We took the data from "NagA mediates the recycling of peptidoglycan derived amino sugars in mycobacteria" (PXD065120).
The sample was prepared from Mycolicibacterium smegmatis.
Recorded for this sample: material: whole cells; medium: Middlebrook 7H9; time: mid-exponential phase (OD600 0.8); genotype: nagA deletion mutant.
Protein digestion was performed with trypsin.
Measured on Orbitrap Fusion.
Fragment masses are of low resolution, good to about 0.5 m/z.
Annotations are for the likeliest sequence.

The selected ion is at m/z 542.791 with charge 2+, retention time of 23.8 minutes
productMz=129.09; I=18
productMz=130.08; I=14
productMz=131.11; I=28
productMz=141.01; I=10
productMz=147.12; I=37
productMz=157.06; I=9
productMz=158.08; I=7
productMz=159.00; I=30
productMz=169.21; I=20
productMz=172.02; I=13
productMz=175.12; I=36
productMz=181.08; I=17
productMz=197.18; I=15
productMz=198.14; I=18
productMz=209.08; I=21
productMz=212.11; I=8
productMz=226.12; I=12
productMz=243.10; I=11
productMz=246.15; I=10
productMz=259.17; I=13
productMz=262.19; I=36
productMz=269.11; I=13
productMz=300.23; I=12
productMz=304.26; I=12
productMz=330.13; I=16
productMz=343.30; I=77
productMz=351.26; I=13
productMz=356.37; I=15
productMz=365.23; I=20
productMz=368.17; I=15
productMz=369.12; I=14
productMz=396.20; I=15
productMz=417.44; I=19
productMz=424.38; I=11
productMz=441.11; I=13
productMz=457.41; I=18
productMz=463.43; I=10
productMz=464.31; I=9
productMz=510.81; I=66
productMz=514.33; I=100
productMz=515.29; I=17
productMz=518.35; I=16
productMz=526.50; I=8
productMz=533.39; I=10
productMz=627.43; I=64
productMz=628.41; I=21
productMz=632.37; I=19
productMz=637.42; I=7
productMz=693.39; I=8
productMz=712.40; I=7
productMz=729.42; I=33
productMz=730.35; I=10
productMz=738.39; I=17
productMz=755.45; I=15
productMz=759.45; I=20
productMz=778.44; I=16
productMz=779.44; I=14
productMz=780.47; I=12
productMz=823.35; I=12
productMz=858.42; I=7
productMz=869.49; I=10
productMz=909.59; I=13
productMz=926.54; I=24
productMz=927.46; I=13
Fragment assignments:
- y1, 147.12
- y2, 246.15
- y3, 343.30
- y4, 457.41
- y5, 514.33
- y6, 627.43
- y7, 755.45
- y8, 869.49
- y9, 926.54
- b2, 159.00
- b4, 330.13
- y1-H2O, 129.09
- b2-H2O, 141.01
- b3-H2O, 198.14
- a2, 131.11
- y5 iso1, 515.29
- y9 iso1, 927.46
Best hit: ASGNQLGNPVK
Chance of being right: 0.99
Chemical formula: C45H77N15O16 | Theoretical neutral mass: 1083.5673 Da | Share of listed intensity explained: 41% | Cleavages seen: 9 of 10 | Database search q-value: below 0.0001 | Protein: Short chain dehydrogenase (MSMEG_3426, A0QXU2) | Protein positions: 213-223 | Neutral mass: 1083.567 Da | Residues the ladder does not order: A1-S2